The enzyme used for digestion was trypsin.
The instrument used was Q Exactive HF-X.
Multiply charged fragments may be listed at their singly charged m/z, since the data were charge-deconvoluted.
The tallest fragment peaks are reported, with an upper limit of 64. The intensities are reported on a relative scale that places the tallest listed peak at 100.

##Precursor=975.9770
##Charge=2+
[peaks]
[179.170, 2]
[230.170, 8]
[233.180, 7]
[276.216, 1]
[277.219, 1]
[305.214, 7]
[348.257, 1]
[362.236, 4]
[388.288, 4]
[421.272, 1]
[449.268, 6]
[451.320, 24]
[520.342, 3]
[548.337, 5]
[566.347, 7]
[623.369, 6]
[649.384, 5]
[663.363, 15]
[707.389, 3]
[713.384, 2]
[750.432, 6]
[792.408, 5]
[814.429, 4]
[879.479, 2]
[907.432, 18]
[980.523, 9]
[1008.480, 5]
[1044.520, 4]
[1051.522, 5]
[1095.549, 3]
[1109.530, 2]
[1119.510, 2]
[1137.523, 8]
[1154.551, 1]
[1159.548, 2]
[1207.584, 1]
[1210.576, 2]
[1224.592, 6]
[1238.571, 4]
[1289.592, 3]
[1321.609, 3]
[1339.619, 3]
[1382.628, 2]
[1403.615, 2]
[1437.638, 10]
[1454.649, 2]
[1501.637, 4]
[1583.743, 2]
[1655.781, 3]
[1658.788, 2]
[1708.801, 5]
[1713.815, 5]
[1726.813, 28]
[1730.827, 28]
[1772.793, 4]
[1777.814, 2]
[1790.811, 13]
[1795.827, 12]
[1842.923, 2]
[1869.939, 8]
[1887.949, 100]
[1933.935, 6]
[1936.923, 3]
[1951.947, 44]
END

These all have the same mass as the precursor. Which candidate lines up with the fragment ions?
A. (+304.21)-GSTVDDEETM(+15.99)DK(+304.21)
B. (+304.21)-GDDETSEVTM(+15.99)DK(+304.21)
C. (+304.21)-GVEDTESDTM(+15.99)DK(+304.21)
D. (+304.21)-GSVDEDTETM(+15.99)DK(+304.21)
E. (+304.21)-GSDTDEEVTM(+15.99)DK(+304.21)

D

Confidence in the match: 99%
Interpreted peaks: cleaved tag 305.214; b(1) 362.236; a(2) 421.272; b(2) 449.268; y(1) 451.320; a(3) 520.342; b(3) 548.337; y(2) 566.347; y(3)-64 649.384; b(4) 663.363; y(3) 713.384; y(4)-64 750.432; b(5) 792.408; y(4) 814.429; y(5)-64 879.479; b(6) 907.432; y(6)-64 980.523; b(7) 1008.480; y(6) 1044.520; y(7)-64 1095.549; a(8) 1109.530; b(8)-18 1119.510; b(8) 1137.523; y(7) 1159.548; a(9) 1210.576; y(8)-64 1224.592; b(9) 1238.571; b(10)-64 1321.609; y(9)-64 1339.619; y(9) 1403.615